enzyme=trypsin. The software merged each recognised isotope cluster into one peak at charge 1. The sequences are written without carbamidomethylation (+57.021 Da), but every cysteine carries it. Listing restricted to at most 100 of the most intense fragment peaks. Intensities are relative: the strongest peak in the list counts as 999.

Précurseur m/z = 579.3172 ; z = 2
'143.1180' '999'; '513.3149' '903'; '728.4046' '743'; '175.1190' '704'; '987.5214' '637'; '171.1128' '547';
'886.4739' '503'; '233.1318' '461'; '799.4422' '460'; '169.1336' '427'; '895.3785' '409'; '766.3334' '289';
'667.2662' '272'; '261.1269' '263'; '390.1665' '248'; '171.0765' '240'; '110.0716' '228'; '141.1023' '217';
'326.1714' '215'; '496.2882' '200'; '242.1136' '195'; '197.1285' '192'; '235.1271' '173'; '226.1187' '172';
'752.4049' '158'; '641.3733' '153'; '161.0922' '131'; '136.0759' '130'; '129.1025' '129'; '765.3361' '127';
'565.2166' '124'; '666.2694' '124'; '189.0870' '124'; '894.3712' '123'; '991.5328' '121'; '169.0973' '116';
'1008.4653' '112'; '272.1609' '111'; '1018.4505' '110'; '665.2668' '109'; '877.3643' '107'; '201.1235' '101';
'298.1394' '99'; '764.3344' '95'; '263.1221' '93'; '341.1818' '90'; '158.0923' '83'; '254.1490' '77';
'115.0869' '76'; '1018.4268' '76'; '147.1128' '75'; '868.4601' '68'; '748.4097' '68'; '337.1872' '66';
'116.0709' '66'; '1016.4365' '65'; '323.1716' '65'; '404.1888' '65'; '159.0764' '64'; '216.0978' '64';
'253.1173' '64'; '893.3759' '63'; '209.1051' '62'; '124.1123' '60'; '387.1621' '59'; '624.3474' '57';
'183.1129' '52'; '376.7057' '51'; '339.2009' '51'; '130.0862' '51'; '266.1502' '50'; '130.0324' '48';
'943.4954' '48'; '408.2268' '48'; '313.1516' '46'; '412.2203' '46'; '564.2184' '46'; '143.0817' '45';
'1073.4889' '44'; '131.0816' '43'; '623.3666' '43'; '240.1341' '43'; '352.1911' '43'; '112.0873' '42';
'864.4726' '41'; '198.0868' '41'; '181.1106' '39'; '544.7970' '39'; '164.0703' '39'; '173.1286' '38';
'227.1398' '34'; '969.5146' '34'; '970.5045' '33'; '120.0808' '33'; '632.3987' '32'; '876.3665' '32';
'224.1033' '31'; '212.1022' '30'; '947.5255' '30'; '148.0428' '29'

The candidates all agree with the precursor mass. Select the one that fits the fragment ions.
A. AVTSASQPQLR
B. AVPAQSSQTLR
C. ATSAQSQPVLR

A - AVTSASQPQLR. In terms of matched b and y ions, the counts are 9 for A, 4 for B and 1 for C.

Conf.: 99%
Peak assignments: {"a2": 143.1180, "y4": 513.3149, "y6": 728.4046, "y1": 175.1190, "y9": 987.5214, "b2": 171.1128, "y8": 886.4739, "y7": 799.4422, "internal TS-18": 171.0765, "y4-17": 496.2882, "internal QP": 226.1187, "y5": 641.3733, "internal TS-28": 161.0922, "internal TS": 189.0870, "b3": 272.1609, "internal VT": 201.1235, "b4-18": 341.1818, "y1-17": 158.0923, "b3-18": 254.1490, "y8-18": 868.4601, "internal SA": 159.0764, "internal SQ": 216.0978, "y5-17": 624.3474, "internal VT-18": 183.1129, "internal PQL": 339.2009, "internal SQP": 313.1516, "b5-18": 412.2203, "internal SA-28": 131.0816, "immonium R-17": 112.0873, "internal SQ-18": 198.0868, "internal VT-28": 173.1286, "y9-18": 969.5146, "y9-17": 970.5045}